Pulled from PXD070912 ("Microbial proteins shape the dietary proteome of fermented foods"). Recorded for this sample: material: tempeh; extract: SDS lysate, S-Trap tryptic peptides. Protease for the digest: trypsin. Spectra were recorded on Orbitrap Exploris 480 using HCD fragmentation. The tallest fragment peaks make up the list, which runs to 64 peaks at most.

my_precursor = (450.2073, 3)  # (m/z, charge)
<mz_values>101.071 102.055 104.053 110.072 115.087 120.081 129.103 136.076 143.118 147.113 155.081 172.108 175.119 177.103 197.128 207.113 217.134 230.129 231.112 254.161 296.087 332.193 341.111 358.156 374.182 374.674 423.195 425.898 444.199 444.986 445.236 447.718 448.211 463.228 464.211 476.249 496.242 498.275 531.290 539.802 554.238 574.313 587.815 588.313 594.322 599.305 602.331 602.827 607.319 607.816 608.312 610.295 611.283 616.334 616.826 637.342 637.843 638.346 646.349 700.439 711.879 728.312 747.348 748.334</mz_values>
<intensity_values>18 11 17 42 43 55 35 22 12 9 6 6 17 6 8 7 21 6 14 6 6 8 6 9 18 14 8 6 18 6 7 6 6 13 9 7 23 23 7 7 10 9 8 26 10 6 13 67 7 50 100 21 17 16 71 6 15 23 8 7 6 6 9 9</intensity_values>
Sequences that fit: none found